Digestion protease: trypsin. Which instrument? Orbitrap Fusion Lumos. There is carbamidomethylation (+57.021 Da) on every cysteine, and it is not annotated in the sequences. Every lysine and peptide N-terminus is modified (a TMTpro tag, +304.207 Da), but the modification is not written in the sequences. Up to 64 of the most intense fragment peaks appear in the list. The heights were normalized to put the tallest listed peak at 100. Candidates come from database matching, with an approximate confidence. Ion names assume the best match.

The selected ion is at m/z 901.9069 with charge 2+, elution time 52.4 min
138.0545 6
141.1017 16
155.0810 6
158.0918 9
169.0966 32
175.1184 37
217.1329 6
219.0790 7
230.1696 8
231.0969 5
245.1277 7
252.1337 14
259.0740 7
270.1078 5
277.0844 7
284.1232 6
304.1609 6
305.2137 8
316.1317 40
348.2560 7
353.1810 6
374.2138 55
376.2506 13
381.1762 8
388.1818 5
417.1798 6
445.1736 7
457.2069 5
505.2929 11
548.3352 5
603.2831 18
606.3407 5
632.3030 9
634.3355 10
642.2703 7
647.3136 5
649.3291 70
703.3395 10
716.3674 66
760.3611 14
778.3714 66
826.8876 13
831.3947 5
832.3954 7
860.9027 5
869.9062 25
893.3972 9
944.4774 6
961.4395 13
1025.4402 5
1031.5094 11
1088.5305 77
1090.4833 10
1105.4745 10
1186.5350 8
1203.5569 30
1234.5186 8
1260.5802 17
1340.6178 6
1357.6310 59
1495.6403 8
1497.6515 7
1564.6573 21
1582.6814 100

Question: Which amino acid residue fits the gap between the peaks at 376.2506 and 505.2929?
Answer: The gap equals 129.0423 and corresponds to glutamate (E), which has a residue mass of 129.0426.

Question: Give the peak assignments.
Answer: 175.1184 [y1] | 304.1609 [y2] | 649.3291 [y5] | 778.3714 [y6] | 893.3972 [y7] | 376.2506 [b1] | 505.2929 [b2] | 634.3355 [b3] | 1025.4402 [b6] | 158.0918 [y1-NH3] | 388.1818 [y3-NH3] | 632.3030 [y5-NH3] | 760.3611 [y6-H2O] | 381.1762 [y6-NH3^2+] | 1105.4745 [y9-CH4SO] | 1234.5186 [y10-CH4SO] | 961.4395 [b6-CH4SO] | 1090.4833 [b7-CH4SO] | 348.2560 [a1] | 606.3407 [a3] | 869.9062 [parent-CH4SO^2+] | 305.2137 [whole tag]

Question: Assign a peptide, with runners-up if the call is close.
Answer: AEEM(+15.99)EDEPFTER (almost certain, 99%)

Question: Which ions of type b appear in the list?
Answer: b1, b2, b3 and b6.

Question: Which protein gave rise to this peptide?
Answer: Thyroid hormone receptor-associated protein 3 (Thrap3, Q569Z6), residues 482 to 493.

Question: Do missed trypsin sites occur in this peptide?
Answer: It has none.

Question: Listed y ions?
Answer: y1, y2, y5, y6 and y7.